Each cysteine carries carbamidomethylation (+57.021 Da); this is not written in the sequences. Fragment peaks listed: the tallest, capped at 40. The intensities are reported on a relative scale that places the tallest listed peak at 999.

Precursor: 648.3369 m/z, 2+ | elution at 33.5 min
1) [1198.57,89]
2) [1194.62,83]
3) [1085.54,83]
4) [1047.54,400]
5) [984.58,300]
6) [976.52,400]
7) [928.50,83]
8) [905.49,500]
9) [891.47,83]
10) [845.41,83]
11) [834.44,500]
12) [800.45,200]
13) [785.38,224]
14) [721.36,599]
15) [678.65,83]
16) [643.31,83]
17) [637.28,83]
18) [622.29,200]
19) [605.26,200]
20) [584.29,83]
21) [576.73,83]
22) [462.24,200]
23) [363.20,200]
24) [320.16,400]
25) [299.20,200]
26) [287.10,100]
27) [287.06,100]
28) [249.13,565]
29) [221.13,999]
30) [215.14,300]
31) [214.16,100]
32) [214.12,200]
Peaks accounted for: [(622.29, "y5"), (721.36, "y6 +V"), (834.44, "y7 +L"), (905.49, "y8 +A"), (976.52, "y9 +A"), (1047.54, "y10 +A"), (1194.62, "y11 +F"), (320.16, "b3 +TFA"), (605.26, "y5-NH3"), (221.13, "a2")]
Peptide: TFAAALVQSMEK (firm, 99%)
Modifications: none | Chemical formula: C57H94N14O18S | Monoisotopic mass: 1294.6591 Da | Mass error: +0.1 ppm | Explained intensity: 55% | Bond coverage: 7 of 11 | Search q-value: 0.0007 | Protein's organism: Cicer arietinum | Neutral mass: 1294.659 Da | Order not fixed by the main ion series: Q8-K12

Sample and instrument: Material from Cicer arietinum was analysed. The peptides result from digestion with trypsin. Which instrument? TripleTOF 6600.